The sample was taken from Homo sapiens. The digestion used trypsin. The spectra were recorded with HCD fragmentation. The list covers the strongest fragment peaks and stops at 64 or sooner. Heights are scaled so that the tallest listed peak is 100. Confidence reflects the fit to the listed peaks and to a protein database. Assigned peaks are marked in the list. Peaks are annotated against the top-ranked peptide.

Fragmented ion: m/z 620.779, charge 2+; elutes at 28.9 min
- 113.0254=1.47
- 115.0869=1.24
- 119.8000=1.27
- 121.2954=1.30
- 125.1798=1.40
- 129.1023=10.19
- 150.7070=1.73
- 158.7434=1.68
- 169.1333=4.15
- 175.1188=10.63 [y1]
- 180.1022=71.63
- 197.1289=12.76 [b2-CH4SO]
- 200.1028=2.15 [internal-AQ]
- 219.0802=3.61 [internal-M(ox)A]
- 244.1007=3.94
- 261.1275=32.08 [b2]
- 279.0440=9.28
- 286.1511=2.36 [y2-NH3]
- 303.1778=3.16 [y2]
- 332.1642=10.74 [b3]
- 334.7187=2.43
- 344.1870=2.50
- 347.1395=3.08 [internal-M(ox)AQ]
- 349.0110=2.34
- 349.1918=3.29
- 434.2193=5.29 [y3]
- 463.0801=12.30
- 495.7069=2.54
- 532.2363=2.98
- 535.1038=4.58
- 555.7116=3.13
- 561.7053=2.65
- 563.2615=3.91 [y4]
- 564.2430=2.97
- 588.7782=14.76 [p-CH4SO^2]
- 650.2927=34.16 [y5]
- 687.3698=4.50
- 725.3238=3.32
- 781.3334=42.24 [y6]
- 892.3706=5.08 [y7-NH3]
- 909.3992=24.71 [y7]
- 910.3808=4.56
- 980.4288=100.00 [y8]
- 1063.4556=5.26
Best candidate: IM(ox)AQMSEMQR
Match probability: 99%
Modifications: oxidation on M2
Elemental formula: C48H85N15O17S3
Calculated monoisotopic mass: 1239.5410 Da
Share of listed intensity explained: 65%
Bond coverage: 8 of 9
Protein match: E3 ubiquitin-protein ligase UBR2 (UBR2, Q8IWV8)
Position in protein: 1045-1054
Protein's organism: Homo sapiens
Order taken from the database: I1-M2